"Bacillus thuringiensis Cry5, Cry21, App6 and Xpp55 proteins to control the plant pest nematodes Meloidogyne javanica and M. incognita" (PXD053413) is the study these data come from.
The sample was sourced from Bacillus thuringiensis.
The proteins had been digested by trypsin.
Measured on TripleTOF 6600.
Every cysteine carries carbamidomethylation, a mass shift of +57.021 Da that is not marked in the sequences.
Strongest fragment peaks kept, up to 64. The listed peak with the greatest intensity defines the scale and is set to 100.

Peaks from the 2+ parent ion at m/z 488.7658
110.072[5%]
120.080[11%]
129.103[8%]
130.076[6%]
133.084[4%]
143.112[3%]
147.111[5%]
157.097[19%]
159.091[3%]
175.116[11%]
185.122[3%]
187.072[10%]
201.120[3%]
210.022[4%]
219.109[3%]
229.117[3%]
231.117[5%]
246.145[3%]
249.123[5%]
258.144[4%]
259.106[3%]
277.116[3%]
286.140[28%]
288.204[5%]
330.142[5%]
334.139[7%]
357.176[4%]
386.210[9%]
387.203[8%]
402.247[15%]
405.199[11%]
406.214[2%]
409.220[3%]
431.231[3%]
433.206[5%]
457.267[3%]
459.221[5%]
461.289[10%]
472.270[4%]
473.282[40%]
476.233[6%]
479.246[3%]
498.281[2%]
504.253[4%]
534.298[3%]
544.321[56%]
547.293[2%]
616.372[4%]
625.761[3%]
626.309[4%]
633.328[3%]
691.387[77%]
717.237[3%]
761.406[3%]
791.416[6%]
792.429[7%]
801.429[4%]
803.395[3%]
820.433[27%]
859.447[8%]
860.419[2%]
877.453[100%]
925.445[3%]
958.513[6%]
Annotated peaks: y1 175.116, y2 288.204, y3 402.247, y4 473.282, y5 544.321, y6 691.387, y7 820.433, y8 877.453, b2 157.097, b3 286.140, b4 433.206, b5 504.253, y7-NH3 803.395, y8-H2O 859.447, y8-NH3 860.419, a2 129.103, a3 258.144, internal-GE 187.072, internal-GEF 334.139, F immonium 120.080
Rank 1: VGEFAANIR
Certainty: 0.99
Could also be: nothing close
Mods: none
Elemental formula: C43H69N13O13
Mass error: +3.3 ppm
Explained intensity: 70%
Backbone bonds with an ion: 8 of 8
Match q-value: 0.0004
Protein match: Large ribosomal subunit protein uL6 (rplF, Q6HPP3)
Residues the ladder does not order: none